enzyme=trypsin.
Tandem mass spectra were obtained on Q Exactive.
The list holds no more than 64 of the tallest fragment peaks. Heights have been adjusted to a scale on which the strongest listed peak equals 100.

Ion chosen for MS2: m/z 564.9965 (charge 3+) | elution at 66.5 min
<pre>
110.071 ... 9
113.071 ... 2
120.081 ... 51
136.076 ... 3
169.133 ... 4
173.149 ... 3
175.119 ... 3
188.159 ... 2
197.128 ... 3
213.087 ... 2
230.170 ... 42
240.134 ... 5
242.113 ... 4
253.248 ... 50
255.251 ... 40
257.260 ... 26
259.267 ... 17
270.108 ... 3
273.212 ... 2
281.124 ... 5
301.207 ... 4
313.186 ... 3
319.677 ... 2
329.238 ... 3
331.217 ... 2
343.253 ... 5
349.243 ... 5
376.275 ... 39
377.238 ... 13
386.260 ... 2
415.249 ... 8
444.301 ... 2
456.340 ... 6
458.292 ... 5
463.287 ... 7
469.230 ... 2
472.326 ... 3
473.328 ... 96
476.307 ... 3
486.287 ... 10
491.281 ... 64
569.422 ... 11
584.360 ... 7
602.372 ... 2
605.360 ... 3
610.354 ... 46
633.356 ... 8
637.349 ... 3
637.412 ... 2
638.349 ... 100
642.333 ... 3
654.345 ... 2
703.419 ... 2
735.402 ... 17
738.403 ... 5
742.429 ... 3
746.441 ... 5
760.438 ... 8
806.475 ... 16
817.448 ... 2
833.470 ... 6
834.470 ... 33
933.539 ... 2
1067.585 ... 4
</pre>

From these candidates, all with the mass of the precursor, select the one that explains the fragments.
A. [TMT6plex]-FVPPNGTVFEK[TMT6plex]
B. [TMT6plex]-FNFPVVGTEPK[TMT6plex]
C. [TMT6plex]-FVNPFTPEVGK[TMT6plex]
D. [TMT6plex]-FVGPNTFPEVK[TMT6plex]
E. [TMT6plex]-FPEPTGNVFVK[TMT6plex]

Answer: B, [TMT6plex]-FNFPVVGTEPK[TMT6plex].

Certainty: 0.99
Annotation: b3 (638.35) | y2 (473.33) | b2 (491.28) | imm(F) (120.08) | a3 (610.35) | tag ion (230.17) | y1 (376.28) | b5 (834.47) | b4 (735.40) | a5 (806.48) | b1 (377.24) | y5 (760.44) | a2 (463.29) | y3-18 (584.36) | a1 (349.24) | int PV-28 (169.13) | y5-18 (742.43) | int PV (197.13) | y3 (602.37) | y4 (703.42) | b6 (933.54) | b5-17 (817.45)